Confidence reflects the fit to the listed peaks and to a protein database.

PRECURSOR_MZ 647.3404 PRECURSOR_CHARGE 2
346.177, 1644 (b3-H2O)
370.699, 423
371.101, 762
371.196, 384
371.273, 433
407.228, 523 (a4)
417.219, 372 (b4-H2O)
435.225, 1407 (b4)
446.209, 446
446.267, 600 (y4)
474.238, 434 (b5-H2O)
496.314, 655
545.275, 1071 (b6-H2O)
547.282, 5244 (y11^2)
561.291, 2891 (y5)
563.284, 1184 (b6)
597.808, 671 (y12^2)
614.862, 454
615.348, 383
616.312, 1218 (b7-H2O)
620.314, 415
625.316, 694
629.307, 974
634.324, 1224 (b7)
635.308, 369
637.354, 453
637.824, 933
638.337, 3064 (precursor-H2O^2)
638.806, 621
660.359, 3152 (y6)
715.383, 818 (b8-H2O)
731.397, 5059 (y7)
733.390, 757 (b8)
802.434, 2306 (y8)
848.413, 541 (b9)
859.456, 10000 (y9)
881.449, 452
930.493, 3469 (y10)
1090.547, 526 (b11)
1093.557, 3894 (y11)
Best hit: VTYAGAAVDELGK
Match confidence: confident, 99%
Modified residues: none | Monoisotopic mass: 1292.6612 Da | Matched intensity: 85% | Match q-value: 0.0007 | Taxon: Homo sapiens | Residues the ladder does not order: E10-L11, G12-K13

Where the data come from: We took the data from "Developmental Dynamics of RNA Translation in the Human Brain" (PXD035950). Biological source: Homo sapiens. Sample conditions: material: cerebral cortex; time: adult. The peptides result from digestion with trypsin. For these measurements the instrument was LTQ Orbitrap Velos and fragmentation was done by CID.